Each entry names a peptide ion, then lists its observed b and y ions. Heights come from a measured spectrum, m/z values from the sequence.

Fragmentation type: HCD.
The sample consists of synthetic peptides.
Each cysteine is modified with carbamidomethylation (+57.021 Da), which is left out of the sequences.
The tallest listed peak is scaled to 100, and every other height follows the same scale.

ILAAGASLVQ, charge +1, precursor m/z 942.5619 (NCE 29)
147.076	24	y1+
227.175	14	b2+
246.145	41	y2+
298.213	26	b3+
359.229	5	y3+
369.250	12	b4+
426.271	24	b5+
446.261	8	y4+
497.308	39	b6+
517.298	14	y5+
574.320	36	y6+
584.340	100	b7+
645.357	27	y7+
697.424	75	b8+
716.394	15	y8+
796.493	40	b9+

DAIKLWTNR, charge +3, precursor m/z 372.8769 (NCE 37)
175.119	85	y1+
187.071	10	b2+
289.162	30	y2+
345.190	1	y5++
390.210	68	y3+
409.238	8	y6++
541.334	6	b5+
576.289	85	y4+
689.373	100	y5+
817.468	16	y6+

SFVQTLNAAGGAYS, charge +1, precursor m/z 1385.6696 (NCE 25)
334.176	13	b3+
462.235	15	b4+
563.282	29	b5+
676.366	25	b6+
710.310	40	y8+
790.409	21	b7+
823.394	17	y9+
861.446	100	b8+
932.484	52	b9+
989.505	22	b10+
1046.526	36	b11+
1052.501	12	y11+
1117.564	49	b12+
1280.627	21	b13+

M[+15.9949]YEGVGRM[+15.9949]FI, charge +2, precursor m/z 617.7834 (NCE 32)
132.102	11	y1+
279.170	8	y2+
311.106	73	b2+
405.184	6	b7++
440.149	55	b3+
478.702	10	b8++
497.170	8	b4+
582.307	6	y4+
596.238	2	b5+
639.328	60	y5+
738.397	17	y6+
795.418	100	y7+
809.361	5	b7+
924.461	65	y8+
956.396	6	b8+
1087.524	13	y9+

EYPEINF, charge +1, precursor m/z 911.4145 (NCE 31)
280.129	37	y2+
293.113	20	b2+
393.213	19	y3+
519.209	26	b4+
619.309	100	y5+
632.293	14	b5+

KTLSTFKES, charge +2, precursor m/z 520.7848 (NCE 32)
106.050	20	y1+
230.150	35	b2+
235.092	25	y2+
343.234	15	b3+
363.187	95	y3+
430.266	10	b4+
468.263	85	b8++
510.256	40	y4+
531.314	20	b5+
611.304	30	y5+
678.382	100	b6+
698.336	90	y6+
806.477	65	b7+
811.420	90	y7+
912.467	100	y8+

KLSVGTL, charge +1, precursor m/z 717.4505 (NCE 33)
132.102	16	y1+
233.150	37	y2+
242.186	53	b2+
290.171	63	y3+
329.218	87	b3+
389.239	13	y4+
428.287	100	b4+
476.271	41	y5+
485.308	53	b5+
586.356	67	b6+
589.356	20	y6+

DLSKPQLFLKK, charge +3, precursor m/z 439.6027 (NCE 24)
147.113	4	y1+
229.118	13	b2+
268.184	2	y4++
275.208	2	y2+
388.292	3	y3+
437.281	19	y7++
501.329	5	y8++
535.360	6	y4+
544.845	100	y9++
601.387	3	y10++
648.444	2	y5+
669.357	2	b6+
873.556	17	y7+

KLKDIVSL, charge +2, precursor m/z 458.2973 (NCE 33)
132.102	47	y1+
219.134	100	y2+
242.186	8	b2+
318.202	2	y3+
349.234	2	b6++
370.281	6	b3+
392.750	5	b7++
485.308	9	b4+
598.392	23	b5+
674.408	8	y6+
697.461	40	b6+
784.493	12	b7+
787.492	5	y7+

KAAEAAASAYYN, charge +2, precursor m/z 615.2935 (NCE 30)
133.061	16	y1+
296.124	22	y2+
386.203	5	b9++
471.256	8	b5+
542.293	12	b6+
613.330	14	b7+
700.362	17	b8+
771.400	100	b9+
934.463	98	b10+
1097.526	9	b11+

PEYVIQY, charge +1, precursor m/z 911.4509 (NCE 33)
227.103	53	b2+
310.140	4	y2+
390.166	100	b3+
423.224	1	y3+
489.234	58	b4+
602.318	9	b5+
730.377	2	b6+

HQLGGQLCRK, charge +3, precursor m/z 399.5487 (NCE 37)
147.113	6	y1+
218.619	10	b4++
232.126	2	y3++
266.125	100	b2+
288.668	3	y4++
303.214	14	y2+
379.209	26	b3+
381.208	5	y6++
409.719	12	y7++
436.230	20	b4+
463.245	78	y3+
493.252	35	b5+
576.329	50	y4+
621.310	9	b6+
704.387	5	y5+
761.409	5	y6+
818.430	26	y7+
931.514	3	y8+

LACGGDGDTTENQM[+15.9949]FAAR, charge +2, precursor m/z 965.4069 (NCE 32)
175.119	61	y1+
185.128	36	b2+
246.156	66	y2+
317.193	75	y3+
345.159	45	b3+
464.262	88	y4+
574.229	11	b6+
611.297	36	y5+
739.356	40	y6+
746.277	13	b8+
853.398	93	y7+
873.346	21	y16++
982.441	82	y8+
1083.489	87	y9+
1184.536	100	y10+
1299.563	31	y11+
1356.585	95	y12+
1471.612	30	y13+
1528.633	31	y14+
1585.655	64	y15+

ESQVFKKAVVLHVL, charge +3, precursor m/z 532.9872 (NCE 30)
132.102	18	y1+
217.082	13	b2+
231.170	53	y2+
290.694	4	y5++
340.229	7	y6++
345.140	18	b3+
368.229	38	y3+
439.795	13	y8++
444.209	9	b4+
481.313	24	y4+
503.842	13	y9++
577.376	58	y10++
580.382	56	y5+
615.366	13	b11++
626.911	47	y11++
679.450	29	y6+
683.896	100	b12++
690.940	29	y12++
733.430	18	b13++
734.456	36	y13++
750.487	27	y7+
847.467	7	b7+
878.582	9	y8+